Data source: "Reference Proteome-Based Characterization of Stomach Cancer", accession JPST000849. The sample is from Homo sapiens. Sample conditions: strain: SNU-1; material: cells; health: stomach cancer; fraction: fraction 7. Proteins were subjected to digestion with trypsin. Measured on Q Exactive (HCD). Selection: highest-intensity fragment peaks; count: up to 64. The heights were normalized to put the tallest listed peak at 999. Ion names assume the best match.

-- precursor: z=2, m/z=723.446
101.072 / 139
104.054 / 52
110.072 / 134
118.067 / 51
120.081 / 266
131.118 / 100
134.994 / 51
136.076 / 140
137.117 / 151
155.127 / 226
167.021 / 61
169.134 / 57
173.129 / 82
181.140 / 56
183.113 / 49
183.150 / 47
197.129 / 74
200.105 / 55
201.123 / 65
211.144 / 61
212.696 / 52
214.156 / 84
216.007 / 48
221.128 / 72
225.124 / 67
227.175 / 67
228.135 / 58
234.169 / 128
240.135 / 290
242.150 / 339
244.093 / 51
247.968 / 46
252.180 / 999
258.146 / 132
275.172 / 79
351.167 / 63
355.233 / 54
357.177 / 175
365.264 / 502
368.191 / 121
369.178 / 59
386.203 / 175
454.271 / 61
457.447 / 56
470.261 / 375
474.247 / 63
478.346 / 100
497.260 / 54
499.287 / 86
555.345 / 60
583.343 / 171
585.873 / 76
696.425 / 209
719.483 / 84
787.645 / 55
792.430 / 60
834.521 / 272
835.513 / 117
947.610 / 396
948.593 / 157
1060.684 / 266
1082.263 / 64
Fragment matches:
y1 +K[Label:13C(6)15N(2)]: 155.127
y2 +P: 252.180
y3 +L: 365.264
y4 +L: 478.346
y6 +QL: 719.483
y7 +D: 834.521
y8 +L: 947.610
y9 +I: 1060.684
b3 +GSL: 258.146
b4 +Q: 386.203
b5 +I: 499.287
y1-H2O: 137.117
y2-H2O: 234.169
y10-H2O++: 585.873
b3-H2O: 240.135
b4-H2O: 368.191
b4-NH3: 369.178
internal SL-CO: 173.129
internal SL-H2O: 183.113
internal LP-CO: 183.150
internal SL: 201.123
internal LP: 211.144
internal LQ-CO: 214.156
internal IL: 227.175
internal LQ: 242.150
internal DQ: 244.093
internal LQI: 355.233
internal LDQ: 357.177
internal QILD: 470.261
immonium Q: 101.072
Best candidate: GSLQILDQLLLPK[Label:13C(6)15N(2)]
Certainty: almost certain
Runners-up: none
Mods: a heavy SILAC label on K13
Elemental formula: C60[13C]6H116N14[15N]2O19
Calculated mass: 1444.8745 Da
Share of listed intensity explained: 68%
Cleavages seen: 9 of 12
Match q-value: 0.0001
Protein: Methylthioribose-1-phosphate isomerase (MRI1, Q9BV20)
Residues whose order the peaks leave open: G1-L3, Q8-L9